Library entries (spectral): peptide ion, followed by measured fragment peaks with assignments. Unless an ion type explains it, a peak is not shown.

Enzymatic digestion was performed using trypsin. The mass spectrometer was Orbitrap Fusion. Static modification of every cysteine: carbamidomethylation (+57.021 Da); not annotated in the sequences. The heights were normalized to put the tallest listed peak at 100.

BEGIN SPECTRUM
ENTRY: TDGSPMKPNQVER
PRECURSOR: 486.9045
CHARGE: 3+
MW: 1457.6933
peak,mass,int,assignment
1,145.060,3,internal-GS
2,173.056,3,internal-DG
3,175.119,10,y1
4,185.092,3,internal-SP
5,189.087,17,a2
6,201.105,14,internal-PM-CO
7,212.103,2,internal-PN
8,217.082,20,b2
9,229.100,9,internal-PM
10,256.093,3,b3-H2O
11,260.142,4,internal-MK
12,274.103,7,b3
13,304.161,3,y2
14,340.162,3,internal-PNQ
15,343.123,4,b4-H2O
16,357.195,9,internal-PMK
17,371.696,4,y6(2+)
18,403.231,2,y3
19,427.229,2,y7-NH3(2+)
20,435.743,13,y7(2+)
21,439.232,2,internal-PNQV
22,501.260,3,y8(2+)
23,531.287,3,y4
24,541.276,2,y9-NH3(2+)
25,549.789,24,y9(2+)
26,612.810,6,y11-H2O(2+)
27,621.815,5,y11(2+)
28,645.331,4,y5
29,670.319,2,y12-H2O(2+)
30,679.331,5,y12(2+)
31,724.372,2,y6-H2O
32,725.360,3,y6-NH3
33,742.384,100,y6
34,853.448,2,y7-NH3
35,870.480,17,y7
36,1001.519,10,y8
END SPECTRUM
Confidence: almost certain, 99%

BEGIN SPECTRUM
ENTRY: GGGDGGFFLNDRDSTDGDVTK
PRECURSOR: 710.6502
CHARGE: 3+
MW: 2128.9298
peak,mass,int,assignment
1,120.081,46,Imm-F
2,129.102,27,y1-H2O
3,130.086,18,y1-NH3
4,145.061,8,internal-GD-CO
5,147.113,41,y1
6,172.072,42,b3
7,173.055,12,internal-GD
8,230.077,26,internal-ND
9,230.150,15,y2-H2O
10,248.160,70,y2
11,262.117,12,internal-GGF
12,269.088,14,b4-H2O
13,287.098,34,b4
14,326.110,11,b5-H2O
15,344.120,11,b5
16,347.229,31,y3
17,383.130,15,b6-H2O
18,519.277,43,y5
19,530.199,19,b7-H2O
20,547.261,8,y10(2+)
21,652.790,11,y12-H2O(2+)
22,661.794,48,y12(2+)
23,718.336,77,y13(2+)
24,791.870,100,y14(2+)
25,822.384,12,y8
26,865.402,32,y15(2+)
27,865.908,40,y15(2+) M+1
28,893.917,36,y16(2+)
29,913.916,7,y17-NH3(2+)
30,922.425,77,y17(2+)
31,999.942,8,y19-NH3(2+)
32,1008.448,8,y19(2+)
33,1093.510,10,y10
34,1322.589,8,y12
END SPECTRUM
Confidence: almost certain, 99%

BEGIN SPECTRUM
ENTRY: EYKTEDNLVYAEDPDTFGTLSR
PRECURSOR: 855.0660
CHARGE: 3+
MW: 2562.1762
peak,mass,int,assignment
1,136.076,37,Imm-Y
2,158.092,3,y1-NH3
3,173.092,2,internal-AE-CO
4,175.119,9,y1
5,185.092,5,internal-DP-CO
6,201.087,5,internal-AE
7,207.113,12,internal-YA-CO
8,213.086,8,internal-DP
9,235.108,13,internal-YA
10,235.144,3,internal-VY-CO
11,245.077,4,internal-ED
12,262.151,4,y2
13,263.140,4,internal-VY
14,265.118,3,a2
15,314.135,4,internal-PDT
16,316.115,6,internal-AED
17,364.151,5,internal-YAE
18,375.235,4,y3
19,431.684,3,b7-H2O(2+)
20,472.204,3,internal-EDNL
21,479.176,9,internal-YAED
22,488.250,6,y9-H2O(2+)
23,497.258,18,y9(2+)
24,533.305,19,y5
25,680.372,16,y6
26,748.315,6,b6-H2O
27,766.329,3,b6
28,781.421,33,y7
29,862.361,4,b7-H2O
30,878.441,2,y8-H2O
31,880.373,12,b7
32,896.448,14,y8
33,897.445,15,y8 M+1
34,976.427,4,b8-NH3
35,993.503,100,y9
36,1074.507,4,b9-H2O
37,1075.503,7,b9-NH3
38,1092.522,13,b9
39,1108.526,20,y10
40,1237.570,16,y11
41,1308.609,15,y12
42,1471.670,13,y13
END SPECTRUM
Confidence: almost certain, 99%